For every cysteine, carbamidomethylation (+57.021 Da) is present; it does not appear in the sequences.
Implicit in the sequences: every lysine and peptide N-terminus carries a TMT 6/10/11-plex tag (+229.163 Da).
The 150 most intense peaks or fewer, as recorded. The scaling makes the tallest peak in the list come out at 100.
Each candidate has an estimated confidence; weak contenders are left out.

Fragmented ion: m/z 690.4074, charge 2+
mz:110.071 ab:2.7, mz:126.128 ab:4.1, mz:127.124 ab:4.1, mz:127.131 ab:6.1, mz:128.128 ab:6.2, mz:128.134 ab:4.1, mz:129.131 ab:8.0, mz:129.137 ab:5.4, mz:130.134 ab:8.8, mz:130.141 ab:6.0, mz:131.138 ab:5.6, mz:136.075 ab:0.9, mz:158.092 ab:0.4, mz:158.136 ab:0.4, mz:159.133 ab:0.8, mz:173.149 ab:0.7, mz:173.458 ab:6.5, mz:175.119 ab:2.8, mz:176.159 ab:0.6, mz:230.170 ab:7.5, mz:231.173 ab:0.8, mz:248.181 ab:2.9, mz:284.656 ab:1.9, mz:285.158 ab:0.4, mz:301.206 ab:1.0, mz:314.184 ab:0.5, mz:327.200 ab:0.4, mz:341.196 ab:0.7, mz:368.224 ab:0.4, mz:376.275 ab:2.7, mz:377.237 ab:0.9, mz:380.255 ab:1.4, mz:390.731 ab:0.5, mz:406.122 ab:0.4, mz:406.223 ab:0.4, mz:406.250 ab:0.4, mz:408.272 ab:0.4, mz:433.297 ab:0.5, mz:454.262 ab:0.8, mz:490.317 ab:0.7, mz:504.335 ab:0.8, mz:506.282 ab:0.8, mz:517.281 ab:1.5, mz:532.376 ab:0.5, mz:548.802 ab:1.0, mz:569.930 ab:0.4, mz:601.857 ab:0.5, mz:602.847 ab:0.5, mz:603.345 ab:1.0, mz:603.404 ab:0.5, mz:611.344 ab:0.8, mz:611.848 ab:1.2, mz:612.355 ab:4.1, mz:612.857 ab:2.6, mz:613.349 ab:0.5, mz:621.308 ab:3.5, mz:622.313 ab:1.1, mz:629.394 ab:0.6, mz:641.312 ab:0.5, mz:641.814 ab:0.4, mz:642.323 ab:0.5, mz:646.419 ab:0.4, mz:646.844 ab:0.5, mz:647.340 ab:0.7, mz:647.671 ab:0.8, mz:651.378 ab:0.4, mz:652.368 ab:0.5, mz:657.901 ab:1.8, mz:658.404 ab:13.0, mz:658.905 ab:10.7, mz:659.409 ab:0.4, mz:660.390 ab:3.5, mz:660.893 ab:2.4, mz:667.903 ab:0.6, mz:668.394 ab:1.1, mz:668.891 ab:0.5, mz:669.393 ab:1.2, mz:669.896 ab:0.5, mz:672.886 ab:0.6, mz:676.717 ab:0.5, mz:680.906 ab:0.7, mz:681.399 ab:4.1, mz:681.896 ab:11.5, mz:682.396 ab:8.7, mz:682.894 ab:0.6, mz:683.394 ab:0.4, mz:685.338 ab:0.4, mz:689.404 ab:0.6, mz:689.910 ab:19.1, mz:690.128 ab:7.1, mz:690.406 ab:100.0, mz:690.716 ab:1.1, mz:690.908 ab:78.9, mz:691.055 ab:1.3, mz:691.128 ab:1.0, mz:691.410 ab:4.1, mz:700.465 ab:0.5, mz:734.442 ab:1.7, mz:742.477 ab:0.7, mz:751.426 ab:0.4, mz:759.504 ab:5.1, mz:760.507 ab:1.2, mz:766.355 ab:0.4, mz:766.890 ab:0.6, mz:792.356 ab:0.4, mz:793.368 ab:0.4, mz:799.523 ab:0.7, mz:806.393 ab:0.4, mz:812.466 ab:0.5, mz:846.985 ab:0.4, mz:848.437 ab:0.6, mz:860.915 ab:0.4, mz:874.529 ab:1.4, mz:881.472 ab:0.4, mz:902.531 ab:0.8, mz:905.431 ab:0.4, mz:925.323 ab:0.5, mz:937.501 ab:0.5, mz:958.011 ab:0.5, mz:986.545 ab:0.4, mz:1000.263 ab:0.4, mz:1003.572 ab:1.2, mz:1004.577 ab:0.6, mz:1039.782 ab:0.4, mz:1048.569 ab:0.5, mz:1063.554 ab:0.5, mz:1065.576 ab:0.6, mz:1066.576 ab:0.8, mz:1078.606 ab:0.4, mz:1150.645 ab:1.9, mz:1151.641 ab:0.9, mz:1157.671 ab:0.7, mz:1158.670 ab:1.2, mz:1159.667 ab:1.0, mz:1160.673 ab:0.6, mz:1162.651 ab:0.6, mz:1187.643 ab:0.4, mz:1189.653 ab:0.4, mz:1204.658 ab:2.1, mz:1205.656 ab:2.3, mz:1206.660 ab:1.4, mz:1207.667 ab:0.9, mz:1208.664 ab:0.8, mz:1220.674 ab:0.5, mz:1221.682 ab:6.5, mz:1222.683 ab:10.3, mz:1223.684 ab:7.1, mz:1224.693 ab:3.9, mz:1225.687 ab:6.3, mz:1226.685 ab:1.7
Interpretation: FEDLNKR (prob. 99%)
Mass error: +2.0 ppm; Share of listed intensity explained: 63%; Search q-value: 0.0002; Order taken from the database: none
Ions assigned:
| m/z | ion |
|---|---|
| 126.13 | reporter |
| 127.12 | reporter |
| 127.13 | reporter |
| 128.13 | reporter |
| 128.13 | reporter |
| 129.13 | reporter |
| 129.14 | reporter |
| 130.13 | reporter |
| 130.14 | reporter |
| 131.14 | reporter |
| 158.09 | y1-NH3+ |
| 175.12 | y1+ |
| 230.17 | intact tag |
| 231.17 | intact tag 13C |
| 377.24 | b1+ |
| 380.26 | y4++ |
| 506.28 | b2+ |
| 532.38 | y2+ |
| 603.35 | b6++ |
| 621.31 | b3+ |
| 622.31 | b3+ 13C |
| 629.39 | y3-NH3+ |
| 646.42 | y3+ |
| 681.40 | prec-H2O++ |
| 681.90 | prec-NH3++ |
| 682.40 | prec-NH3++ 13C |
| 682.89 | prec-NH3++ 13C2 |
| 683.39 | prec-NH3++ 13C3 |
| 690.41 | prec++ |
| 690.91 | prec++ 13C |
| 691.41 | prec++ 13C2 |
| 742.48 | y4-NH3+ |
| 759.50 | y4+ |
| 760.51 | y4+ 13C |
| 848.44 | b5+ |
| 874.53 | y5+ |
| 986.55 | y6-NH3+ |
| 1003.57 | y6+ |
| 1004.58 | y6+ 13C |

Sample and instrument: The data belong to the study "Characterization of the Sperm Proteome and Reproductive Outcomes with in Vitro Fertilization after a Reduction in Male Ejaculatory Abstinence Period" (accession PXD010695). Organism(s): Homo sapiens. Conditions of this sample: material: sperm from semen; clinical group: normal. Protease: trypsin. Which instrument and fragmentation? Orbitrap Fusion and HCD.